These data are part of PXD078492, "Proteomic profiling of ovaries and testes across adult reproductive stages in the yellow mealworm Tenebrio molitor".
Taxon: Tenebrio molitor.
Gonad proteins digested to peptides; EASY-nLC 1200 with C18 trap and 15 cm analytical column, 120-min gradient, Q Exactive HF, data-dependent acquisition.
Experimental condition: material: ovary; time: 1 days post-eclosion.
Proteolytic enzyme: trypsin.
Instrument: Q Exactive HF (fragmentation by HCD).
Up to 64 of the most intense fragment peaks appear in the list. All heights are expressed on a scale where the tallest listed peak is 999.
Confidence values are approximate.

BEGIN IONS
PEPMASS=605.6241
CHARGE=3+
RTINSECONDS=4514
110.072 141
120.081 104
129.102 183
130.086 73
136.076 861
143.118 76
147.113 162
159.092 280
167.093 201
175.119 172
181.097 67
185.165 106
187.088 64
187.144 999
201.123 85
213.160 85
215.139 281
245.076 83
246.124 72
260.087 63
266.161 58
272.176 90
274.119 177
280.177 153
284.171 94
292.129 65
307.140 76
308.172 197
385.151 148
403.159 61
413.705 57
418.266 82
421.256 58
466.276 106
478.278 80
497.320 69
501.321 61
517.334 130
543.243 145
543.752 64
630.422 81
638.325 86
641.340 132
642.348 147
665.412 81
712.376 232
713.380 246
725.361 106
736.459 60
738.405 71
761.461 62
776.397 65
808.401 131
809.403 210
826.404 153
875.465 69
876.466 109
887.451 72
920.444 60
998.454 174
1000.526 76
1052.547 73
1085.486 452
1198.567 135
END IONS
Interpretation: TLESWISGDTSGDYKR
How sure: firm, 99%
Chemical formula: C78H119N21O29
Calculated monoisotopic mass: 1813.8483 Da
Error: +1.2 ppm
Share of listed intensity explained: 51%
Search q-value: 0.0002
From protein: DNA-directed RNA polymerase subunit (GEV33_012226, A0A8J6L3N3)
Taxon: Tenebrio molitor
Observed mass: 1813.850 Da
What each peak is: 187.144 a2, 136.076 immonium Y, 1085.486 y10, 215.139 b2, 159.092 immonium W, 274.119 SW internal, 998.454 y9, 175.119 y1, 826.404 y7, 385.151 ESW-H2O internal, 543.243 y10^2, 1198.567 y11, 808.401 y7-H2O, 725.361 y6, 466.276 y3, 638.325 y5, 201.123 IS internal, 246.124 SW-CO internal, 260.087 SGD internal, 403.159 ESW internal, 413.705 y7^2